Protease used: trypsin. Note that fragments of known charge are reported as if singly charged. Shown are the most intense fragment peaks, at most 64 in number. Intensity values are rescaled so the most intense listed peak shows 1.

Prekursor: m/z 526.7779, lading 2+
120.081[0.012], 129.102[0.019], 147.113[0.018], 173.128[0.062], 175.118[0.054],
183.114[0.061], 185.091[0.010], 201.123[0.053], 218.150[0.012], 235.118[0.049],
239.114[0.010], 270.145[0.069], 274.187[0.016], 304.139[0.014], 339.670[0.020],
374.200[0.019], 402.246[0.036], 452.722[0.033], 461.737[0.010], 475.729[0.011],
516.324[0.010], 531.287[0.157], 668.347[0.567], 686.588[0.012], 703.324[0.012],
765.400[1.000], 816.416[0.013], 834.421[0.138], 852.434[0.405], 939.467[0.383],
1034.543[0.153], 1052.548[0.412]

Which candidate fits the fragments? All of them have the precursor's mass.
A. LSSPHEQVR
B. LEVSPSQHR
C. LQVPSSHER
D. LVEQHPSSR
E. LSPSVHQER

The peptide is LSSPHEQVR (A). The b and y ion matches total 9 for A, 2 for B, 2 for C, 2 for D and 5 for E.

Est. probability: 0.99
Explained peaks:
- y1, 175.118
- y2, 274.187
- y3, 402.246
- y4, 531.287
- y5, 668.347
- y6, 765.400
- y7, 852.434
- y8, 939.467
- b2, 201.123
- y6-H2O 2+, 374.200
- y7-H2O, 834.421
- b2-H2O, 183.114
- b3-H2O, 270.145
- a2, 173.128
- precursor, 1052.548
- internal SP, 185.091
- internal PH, 235.118